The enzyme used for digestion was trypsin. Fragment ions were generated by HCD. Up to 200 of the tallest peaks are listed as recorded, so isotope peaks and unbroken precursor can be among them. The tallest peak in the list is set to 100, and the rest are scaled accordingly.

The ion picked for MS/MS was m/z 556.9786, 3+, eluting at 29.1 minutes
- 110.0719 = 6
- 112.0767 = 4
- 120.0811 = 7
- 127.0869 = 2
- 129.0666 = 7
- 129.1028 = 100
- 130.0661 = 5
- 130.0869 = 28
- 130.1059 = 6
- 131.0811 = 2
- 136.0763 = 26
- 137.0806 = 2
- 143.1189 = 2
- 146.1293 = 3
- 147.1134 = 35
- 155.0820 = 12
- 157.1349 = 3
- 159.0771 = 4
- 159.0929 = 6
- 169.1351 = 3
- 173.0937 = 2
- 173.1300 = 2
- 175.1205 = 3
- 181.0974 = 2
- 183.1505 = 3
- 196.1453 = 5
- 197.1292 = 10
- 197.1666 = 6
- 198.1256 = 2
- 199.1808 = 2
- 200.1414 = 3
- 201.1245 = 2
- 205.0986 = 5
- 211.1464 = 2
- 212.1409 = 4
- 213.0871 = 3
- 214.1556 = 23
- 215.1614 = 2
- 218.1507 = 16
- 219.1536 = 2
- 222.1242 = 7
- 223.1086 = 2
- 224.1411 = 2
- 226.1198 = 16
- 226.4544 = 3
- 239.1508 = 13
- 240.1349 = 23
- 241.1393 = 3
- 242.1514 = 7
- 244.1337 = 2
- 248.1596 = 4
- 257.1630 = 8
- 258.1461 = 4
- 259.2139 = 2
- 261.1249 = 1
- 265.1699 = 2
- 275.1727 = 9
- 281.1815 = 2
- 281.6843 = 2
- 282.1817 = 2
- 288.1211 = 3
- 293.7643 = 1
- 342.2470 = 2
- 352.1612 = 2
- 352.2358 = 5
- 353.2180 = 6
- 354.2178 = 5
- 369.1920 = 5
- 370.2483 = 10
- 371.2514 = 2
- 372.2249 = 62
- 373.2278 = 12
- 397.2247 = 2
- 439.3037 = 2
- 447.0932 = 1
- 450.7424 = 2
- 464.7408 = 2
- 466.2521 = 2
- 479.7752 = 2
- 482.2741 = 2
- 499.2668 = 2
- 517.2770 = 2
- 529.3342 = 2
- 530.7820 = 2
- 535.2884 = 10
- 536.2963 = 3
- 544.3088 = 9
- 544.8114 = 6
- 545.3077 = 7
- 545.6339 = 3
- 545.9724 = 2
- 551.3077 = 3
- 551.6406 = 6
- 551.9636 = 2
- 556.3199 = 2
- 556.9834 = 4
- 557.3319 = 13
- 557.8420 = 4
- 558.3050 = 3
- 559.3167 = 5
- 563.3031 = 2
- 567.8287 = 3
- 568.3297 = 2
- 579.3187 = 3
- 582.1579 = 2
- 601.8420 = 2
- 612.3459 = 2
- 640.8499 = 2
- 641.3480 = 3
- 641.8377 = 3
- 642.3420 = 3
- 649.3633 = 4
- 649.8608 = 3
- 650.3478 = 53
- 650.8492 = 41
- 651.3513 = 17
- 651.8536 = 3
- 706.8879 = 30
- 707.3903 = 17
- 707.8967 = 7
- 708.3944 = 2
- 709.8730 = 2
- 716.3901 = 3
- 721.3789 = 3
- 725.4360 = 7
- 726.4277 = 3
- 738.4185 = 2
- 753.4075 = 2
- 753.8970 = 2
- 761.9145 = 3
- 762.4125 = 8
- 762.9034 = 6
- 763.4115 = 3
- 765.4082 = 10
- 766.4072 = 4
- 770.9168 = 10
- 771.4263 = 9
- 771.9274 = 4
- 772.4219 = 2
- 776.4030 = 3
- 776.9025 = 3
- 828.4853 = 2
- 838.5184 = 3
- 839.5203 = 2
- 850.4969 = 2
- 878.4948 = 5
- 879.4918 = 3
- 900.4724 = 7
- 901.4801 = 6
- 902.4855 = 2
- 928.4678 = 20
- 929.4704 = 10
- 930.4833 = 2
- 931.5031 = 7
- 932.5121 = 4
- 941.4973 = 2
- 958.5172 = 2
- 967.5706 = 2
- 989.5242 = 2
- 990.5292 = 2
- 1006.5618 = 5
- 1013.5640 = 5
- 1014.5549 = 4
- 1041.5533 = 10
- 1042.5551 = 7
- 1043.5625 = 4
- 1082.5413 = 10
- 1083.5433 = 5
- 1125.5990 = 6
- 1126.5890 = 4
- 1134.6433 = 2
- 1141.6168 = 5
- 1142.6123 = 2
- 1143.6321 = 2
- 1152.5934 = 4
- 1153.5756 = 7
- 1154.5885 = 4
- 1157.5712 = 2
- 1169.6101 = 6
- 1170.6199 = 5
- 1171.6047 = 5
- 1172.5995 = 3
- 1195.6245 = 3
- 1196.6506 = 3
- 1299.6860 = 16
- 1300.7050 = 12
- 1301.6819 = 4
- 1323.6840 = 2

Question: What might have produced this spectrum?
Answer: KQIPDRPLWYPGAK (99%)

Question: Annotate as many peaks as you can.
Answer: y1+ 147.1134, y2+ 218.1507, y3+ 275.1727, y4+ 372.2249, y5+ 535.2884, y6+ 721.3789, y8+ 931.5031, y8++ 466.2521, y9++ 544.3088, y11+ 1299.6860, y11++ 650.3478, y12++ 706.8879, y13++ 770.9168, b2+ 257.1630, b3+ 370.2483, b6+ 738.4185, b9+ 1134.6433, b9++ 567.8287, b10++ 649.3633, b13++ 761.9145, y1-H2O+ 129.1028, y1-NH3+ 130.0869, y2-H2O+ 200.1414, y2-NH3+ 201.1245, y3-NH3+ 258.1461, y4-H2O+ 354.2178, y11-H2O++ 641.3480, y11-NH3++ 641.8377, y13-NH3++ 762.4125, b2-H2O+ 239.1508, b2-NH3+ 240.1349, b2-H2O++ 120.0811, b3-H2O+ 352.2358, b3-NH3+ 353.2180, b9-NH3++ 559.3167, b10-NH3++ 640.8499, b13-NH3++ 753.4075, a3+ 342.2470, p-NH3+++ 551.3077, p+++ 556.9834, internal PG-CO 127.0869, internal GA 129.0666, internal PG 155.0820, internal IP-CO 183.1505, internal IP 211.1464, internal PD 213.0871, internal QI-CO 214.1556, internal PGA 226.1198, internal QI 242.1514, internal YP 261.1249, internal PDR 369.1920, internal PLW 397.2247, internal IPDR 482.2741, internal PDRPLW 765.4082, immonium Y 136.0763, immonium W 159.0929, y1-H2O+ isotope 130.1059, immonium Y isotope 137.0806, internal QI-CO isotope 215.1614, y2+ isotope 219.1536, b2-NH3+ isotope 241.1393, b3+ isotope 371.2514, y4+ isotope 373.2278, y5+ isotope 536.2963, y9++ isotope 544.8114, b9++ isotope 568.3297, y11-NH3++ isotope 642.3420, b10++ isotope 649.8608, y11++ isotope 650.8492, y11++ 2nd isotope 651.3513, y11++ 3rd isotope 651.8536, y12++ isotope 707.3903, y12++ 2nd isotope 707.8967, y12++ 3rd isotope 708.3944, internal PDRPLW isotope 766.4072, y8+ isotope 932.5121

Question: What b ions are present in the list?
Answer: b2, b3, b6, b9, b10 and b13.

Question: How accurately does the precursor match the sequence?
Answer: Calculation gives m/z 556.9789, hence an error of -0.5 ppm.